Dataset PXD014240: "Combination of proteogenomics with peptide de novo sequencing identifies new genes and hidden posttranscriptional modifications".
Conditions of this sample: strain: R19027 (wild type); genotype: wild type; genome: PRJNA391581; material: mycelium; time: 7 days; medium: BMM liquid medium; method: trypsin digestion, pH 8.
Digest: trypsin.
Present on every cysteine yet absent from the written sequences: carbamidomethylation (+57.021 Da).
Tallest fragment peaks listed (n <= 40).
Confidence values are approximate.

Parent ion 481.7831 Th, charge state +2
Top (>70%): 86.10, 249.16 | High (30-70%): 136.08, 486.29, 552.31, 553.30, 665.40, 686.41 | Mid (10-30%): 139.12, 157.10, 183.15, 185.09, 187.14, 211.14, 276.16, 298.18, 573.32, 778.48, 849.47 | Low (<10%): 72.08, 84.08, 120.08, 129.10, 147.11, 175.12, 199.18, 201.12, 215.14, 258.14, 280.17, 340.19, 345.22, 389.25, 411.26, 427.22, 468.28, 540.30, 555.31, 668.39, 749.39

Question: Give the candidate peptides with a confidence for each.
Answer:
1. LYLSPLEK (secure, 99%)

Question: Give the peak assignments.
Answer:
* 147.11 = y1
* 276.16 = y2
* 486.29 = y4
* 573.32 = y5
* 686.41 = y6
* 849.47 = y7
* 129.10 = y1-18
* 258.14 = y2-18
* 468.28 = y4-18
* 555.31 = y5-18
* 249.16 = a2
* 157.10 = SP-28 internal
* 183.15 = PL-28 internal
* 185.09 = SP internal
* 201.12 = LS internal
* 211.14 = PL internal
* 280.17 = LSP-18 internal
* 298.18 = LSP internal
* 340.19 = PLE internal
* 411.26 = LSPL internal
* 427.22 = SPLE internal
* 84.08 = imm K-17
* 86.10 = imm L/I
* 136.08 = imm Y

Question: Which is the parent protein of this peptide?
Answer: S-adenosyl-L-methionine-dependent methyltransferase (SMACR_07874, A0A8S8ZGH1), residues 102 to 109.

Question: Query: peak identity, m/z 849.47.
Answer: At m/z 849.47: y7, corresponding to the last 7 residues (YLSPLEK), charge 1+.